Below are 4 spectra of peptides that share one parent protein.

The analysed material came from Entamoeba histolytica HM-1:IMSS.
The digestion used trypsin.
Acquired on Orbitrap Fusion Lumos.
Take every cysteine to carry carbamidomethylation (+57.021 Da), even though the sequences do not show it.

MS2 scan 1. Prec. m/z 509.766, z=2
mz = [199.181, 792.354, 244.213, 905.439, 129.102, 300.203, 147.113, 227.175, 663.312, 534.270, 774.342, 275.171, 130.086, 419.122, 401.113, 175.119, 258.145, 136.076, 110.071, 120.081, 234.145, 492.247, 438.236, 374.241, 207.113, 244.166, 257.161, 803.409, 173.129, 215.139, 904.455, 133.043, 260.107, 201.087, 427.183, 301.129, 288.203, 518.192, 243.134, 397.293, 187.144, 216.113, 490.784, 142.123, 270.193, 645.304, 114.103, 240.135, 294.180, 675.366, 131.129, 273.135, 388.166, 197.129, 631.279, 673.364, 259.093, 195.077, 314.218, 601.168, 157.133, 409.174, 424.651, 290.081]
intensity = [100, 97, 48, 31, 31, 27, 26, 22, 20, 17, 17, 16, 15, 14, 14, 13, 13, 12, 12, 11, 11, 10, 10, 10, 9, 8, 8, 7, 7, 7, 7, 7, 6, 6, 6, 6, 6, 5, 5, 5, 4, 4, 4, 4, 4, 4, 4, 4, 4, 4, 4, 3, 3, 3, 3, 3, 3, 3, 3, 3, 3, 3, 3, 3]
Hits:
1) IIEECVQK	99%
Explained peaks: {"y1-H2O+": 129.102, "y1-NH3+": 130.086, "C(cam) immonium": 133.043, "y1+": 147.113, "a2+": 199.181, "int(IE-CO)": 215.139, "b2+": 227.175, "int(IE)": 243.134, "y2-H2O+": 257.161, "y2-NH3+": 258.145, "int(EE)": 259.093, "int(CV)": 260.107, "y2+": 275.171, "int(EC)": 290.081, "y3+": 374.241, "y6-NH3++": 388.166, "int(EEC-H2O)": 401.113, "int(EEC)": 419.122, "int(EECV)": 518.192, "y4+": 534.270, "y5+": 663.312, "y6-H2O+": 774.342, "y6+": 792.354, "y7+": 905.439}

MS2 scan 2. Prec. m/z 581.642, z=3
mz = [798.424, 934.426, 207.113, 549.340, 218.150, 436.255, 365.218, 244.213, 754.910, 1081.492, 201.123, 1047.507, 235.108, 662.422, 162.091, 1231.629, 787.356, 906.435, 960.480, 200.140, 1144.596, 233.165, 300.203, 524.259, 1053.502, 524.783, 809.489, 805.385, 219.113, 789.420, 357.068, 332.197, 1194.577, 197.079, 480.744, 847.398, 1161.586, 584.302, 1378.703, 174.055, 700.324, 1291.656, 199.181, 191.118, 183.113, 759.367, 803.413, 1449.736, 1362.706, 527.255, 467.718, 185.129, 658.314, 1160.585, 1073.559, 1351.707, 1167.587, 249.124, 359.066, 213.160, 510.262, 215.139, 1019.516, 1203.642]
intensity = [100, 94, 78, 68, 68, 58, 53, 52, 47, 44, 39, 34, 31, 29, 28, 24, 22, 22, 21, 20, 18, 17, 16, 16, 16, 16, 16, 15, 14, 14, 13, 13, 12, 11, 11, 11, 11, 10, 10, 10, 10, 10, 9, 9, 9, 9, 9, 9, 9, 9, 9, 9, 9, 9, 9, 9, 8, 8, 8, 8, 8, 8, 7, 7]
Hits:
1) FSGLRDEEFLLAFAK	99%
Explained peaks: {"y3++": 183.113, "int(LA)": 185.129, "int(AF-CO)": 191.118, "y2-H2O+": 200.140, "y2-NH3+": 201.123, "a2+": 207.113, "y2+": 218.150, "int(AF)": 219.113, "b2+": 235.108, "int(LAF)": 332.197, "y3+": 365.218, "y4+": 436.255, "b8++": 467.718, "y5+": 549.340, "y6+": 662.422, "y13++": 754.910, "y14-H2O++": 789.420, "y14++": 798.424, "b7+": 805.385, "y7+": 809.489, "a8+": 906.435, "b8+": 934.426, "a9+": 1053.502, "b9+": 1081.492, "b10+": 1194.577, "b12+": 1378.703}

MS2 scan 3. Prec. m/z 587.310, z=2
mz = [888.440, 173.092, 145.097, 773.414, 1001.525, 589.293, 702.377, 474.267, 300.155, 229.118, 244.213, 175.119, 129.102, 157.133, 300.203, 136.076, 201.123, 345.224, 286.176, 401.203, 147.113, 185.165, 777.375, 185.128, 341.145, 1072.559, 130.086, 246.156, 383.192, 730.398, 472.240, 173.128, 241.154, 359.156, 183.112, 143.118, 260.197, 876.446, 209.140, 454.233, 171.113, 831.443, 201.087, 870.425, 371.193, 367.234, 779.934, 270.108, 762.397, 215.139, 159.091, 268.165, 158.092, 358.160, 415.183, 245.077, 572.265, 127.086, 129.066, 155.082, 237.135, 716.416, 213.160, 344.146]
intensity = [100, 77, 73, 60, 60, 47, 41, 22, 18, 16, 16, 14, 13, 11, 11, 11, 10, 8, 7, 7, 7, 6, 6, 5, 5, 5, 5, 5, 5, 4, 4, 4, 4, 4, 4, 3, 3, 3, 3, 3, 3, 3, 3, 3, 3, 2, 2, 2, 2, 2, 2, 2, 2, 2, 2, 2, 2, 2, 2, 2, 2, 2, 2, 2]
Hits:
1) TALDAIDEVAR	99%
Explained peaks: {"int(VA-CO)": 143.118, "a2+": 145.097, "b2-H2O+": 155.082, "int(AL-CO)": 157.133, "y1-NH3+": 158.092, "int(VA)": 171.113, "b2+": 173.092, "y1+": 175.119, "int(AL)": 185.128, "int(LD-CO)": 201.123, "int(LD)": 229.118, "int(DE)": 245.077, "y2+": 246.156, "b3-H2O+": 268.165, "b3+": 286.176, "int(ALD)": 300.155, "int(DEV)": 344.146, "y3+": 345.224, "int(IDE)": 358.160, "int(ALDA)": 371.193, "b4-H2O+": 383.192, "b4+": 401.203, "int(DAID)": 415.183, "b5-H2O+": 454.233, "b5+": 472.240, "y4+": 474.267, "y5-NH3+": 572.265, "y5+": 589.293, "y6+": 702.377, "y7+": 773.414, "y8-H2O+": 870.425, "y8+": 888.440, "y9+": 1001.525, "y10+": 1072.559}

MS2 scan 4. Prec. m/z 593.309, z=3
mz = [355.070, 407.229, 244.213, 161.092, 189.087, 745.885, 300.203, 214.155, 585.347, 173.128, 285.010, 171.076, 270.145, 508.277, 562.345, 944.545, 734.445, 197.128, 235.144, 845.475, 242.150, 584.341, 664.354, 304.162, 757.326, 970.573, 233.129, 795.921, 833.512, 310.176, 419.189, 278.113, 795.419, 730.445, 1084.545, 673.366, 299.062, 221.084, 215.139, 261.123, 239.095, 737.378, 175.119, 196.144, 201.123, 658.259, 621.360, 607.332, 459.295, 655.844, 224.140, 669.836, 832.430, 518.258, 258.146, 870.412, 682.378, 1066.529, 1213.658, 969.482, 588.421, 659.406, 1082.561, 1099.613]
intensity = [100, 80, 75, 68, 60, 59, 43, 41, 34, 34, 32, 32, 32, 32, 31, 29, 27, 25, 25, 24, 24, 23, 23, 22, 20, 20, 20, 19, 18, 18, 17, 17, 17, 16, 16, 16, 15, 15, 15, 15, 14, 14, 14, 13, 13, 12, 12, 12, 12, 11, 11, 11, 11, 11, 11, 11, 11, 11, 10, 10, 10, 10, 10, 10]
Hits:
1) STVYNNEHVLLTPYK	99%
Explained peaks: {"a2+": 161.092, "b2-H2O+": 171.076, "b2+": 189.087, "b3-H2O+": 270.145, "y2+": 310.176, "y3+": 407.229, "y4+": 508.277, "y10++": 607.332, "y5+": 621.360, "y11-NH3++": 655.844, "y11++": 664.354, "y6+": 734.445, "y12-NH3++": 737.378, "y12++": 745.885, "y13++": 795.419, "y13++ isotope": 795.921, "y7+": 833.512, "y8+": 970.573, "y9+": 1099.613, "y10+": 1213.658}

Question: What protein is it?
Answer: Uncharacterized protein (EHI_035430, C4LXX4).